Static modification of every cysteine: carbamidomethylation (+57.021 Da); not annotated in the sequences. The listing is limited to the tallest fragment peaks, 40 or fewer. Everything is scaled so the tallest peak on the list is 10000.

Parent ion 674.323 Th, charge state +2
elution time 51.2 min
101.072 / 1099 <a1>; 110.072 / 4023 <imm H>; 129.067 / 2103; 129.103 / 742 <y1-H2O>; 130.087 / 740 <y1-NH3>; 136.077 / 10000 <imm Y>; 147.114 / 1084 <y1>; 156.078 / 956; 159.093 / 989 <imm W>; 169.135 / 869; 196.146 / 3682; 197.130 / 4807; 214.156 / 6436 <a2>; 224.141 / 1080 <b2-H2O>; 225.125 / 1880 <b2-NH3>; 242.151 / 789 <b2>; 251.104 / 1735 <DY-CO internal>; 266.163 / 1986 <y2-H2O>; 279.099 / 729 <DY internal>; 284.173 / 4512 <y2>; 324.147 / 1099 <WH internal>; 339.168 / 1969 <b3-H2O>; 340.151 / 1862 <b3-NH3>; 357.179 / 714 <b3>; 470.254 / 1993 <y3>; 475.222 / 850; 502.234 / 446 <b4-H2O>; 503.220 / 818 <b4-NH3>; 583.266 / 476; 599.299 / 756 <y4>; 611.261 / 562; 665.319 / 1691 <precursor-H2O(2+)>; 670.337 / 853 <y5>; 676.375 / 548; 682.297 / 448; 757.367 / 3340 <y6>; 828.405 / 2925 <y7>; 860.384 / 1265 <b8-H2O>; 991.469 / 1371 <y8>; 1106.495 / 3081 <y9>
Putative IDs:
1) QIDYASAEWHK - 99%
Mods: none | Calculated mass: 1346.6255 Da | Explained intensity: 80% | Cleavages seen: 9 of 10 | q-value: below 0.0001 | Stretches of unproven order: Q1-I2

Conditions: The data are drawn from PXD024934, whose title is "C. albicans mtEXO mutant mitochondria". Sample species: Candida albicans. Recorded for this sample: material: isolated mitochondria; extract: FASP trypsin digest. Digestion was done with trypsin. Mass spectrometer LTQ Orbitrap Elite, fragmentation HCD.